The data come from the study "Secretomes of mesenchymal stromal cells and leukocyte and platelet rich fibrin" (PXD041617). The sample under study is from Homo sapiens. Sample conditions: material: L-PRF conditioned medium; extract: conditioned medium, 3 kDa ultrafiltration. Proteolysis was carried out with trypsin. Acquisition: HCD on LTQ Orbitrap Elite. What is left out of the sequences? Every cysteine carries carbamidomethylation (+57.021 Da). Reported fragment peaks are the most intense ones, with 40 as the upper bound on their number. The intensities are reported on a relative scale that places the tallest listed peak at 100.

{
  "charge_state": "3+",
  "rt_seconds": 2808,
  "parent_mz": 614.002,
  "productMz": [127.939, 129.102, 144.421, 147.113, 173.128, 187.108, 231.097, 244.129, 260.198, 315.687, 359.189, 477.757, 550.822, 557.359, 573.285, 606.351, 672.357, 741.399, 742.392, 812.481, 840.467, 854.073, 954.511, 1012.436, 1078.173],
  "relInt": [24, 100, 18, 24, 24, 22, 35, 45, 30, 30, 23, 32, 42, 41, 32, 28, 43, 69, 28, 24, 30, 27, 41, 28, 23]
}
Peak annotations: y2 = 231.097; y3 = 359.189; b9++ = 477.757; y5 = 573.285; y6 = 672.357; b7 = 741.399; b8 = 840.467; b9 = 954.511
Sequence: LGSRQAQVNLTVVDKPD, probability 90%
Molecular formula: C78H134N24O27
Calculated mass: 1838.9850 Da
Intensity explained: 35%
Backbone bonds with an ion: 7 of 16
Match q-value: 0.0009
Species: Homo sapiens
Precursor neutral mass: 1838.984 Da